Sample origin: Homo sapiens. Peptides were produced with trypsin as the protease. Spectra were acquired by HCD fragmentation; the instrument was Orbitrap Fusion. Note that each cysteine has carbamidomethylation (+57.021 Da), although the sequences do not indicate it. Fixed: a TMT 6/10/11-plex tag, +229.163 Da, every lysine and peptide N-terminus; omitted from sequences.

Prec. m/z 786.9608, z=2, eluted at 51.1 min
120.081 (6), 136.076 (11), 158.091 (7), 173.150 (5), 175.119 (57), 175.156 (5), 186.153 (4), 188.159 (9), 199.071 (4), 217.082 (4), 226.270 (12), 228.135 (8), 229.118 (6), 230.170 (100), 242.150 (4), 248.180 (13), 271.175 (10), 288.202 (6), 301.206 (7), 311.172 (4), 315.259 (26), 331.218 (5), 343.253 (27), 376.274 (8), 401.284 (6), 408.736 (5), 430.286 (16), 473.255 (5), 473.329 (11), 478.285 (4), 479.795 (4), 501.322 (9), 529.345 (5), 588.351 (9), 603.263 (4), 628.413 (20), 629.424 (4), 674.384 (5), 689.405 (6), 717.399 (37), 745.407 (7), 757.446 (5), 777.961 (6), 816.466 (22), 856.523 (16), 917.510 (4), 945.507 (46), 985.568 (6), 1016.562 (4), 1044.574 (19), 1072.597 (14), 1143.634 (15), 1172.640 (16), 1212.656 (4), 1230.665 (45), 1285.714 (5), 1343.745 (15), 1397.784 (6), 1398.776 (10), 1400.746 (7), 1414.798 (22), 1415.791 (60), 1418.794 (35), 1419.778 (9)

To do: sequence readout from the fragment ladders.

Precursor (2+) at m/z 786.9608: neutral mass 1571.907 Da.

y series from the C-terminal end, starting value H2O + H+ (19.018):
y1 175.119: +156.101 = R
y2 288.202: +113.083 = L/I
y3 401.284: +113.082 = L/I
y4 529.345: +128.061 = Q
y5 628.413: +99.068 = V
y7 856.523: +228.110 = a gap, perhaps D + L/I, or E + V, or M + P
y8 985.568: +129.045 = E
y9 1072.597: +87.029 = S
y10 1143.634: +71.037 = A
y11 1230.665: +87.031 = S
Spacing between the final y ion and MH+: 342.25 = L/I with the terminal +229.16

Reading from the N-terminal end, the b series starts at a proton (1.007):
b1 343.253: +342.246 = L/I with the terminal +229.16
b2 430.286: +87.033 = S
b3 501.322: +71.036 = A
b4 588.351: +87.029 = S
b5 717.399: +129.048 = E
b6 816.466: +99.067 = V
b7 945.507: +129.041 = E
b8 1044.574: +99.067 = V
b9 1172.640: +128.066 = Q
b10 1285.714: +113.074 = L/I
MH+ less water exceeds the last b ion by 269.19, corresponding to a gap, perhaps L/I + R

The peptide comes out as LSASEVEVQLIR, calculated mass 1571.909 Da. The steps do not tell L from I, so the letters chosen there are not shown by the ladders.

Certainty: 99%
Labelled peaks: y(1) +R at 175.119; y(2) +I at 288.202; y(3) +L at 401.284; y(4) +Q at 529.345; y(5) +V at 628.413; y(7) +VE at 856.523; y(8) +E at 985.568; y(9) +S at 1072.597; y(10) +A at 1143.634; y(11) +S at 1230.665; b(1) +L at 343.253; b(2) +S at 430.286; b(3) +A at 501.322; b(4) +S at 588.351; b(5) +E at 717.399; b(6) +V at 816.466; b(7) +E at 945.507; b(8) +V at 1044.574; b(9) +Q at 1172.640; b(10) +L at 1285.714; y(1)-NH3 at 158.091; y(2)-NH3 at 271.175; y(11)-H2O at 1212.656; a(1) at 315.259; a(3) at 473.329; a(5) at 689.405; a(7) at 917.510; precursor-H2O++ at 777.961; internal-SE-H2O at 199.071; internal-SE at 217.082; internal-VQ at 228.135; internal-EV at 229.118; internal-QL at 242.150; tag ion at 230.170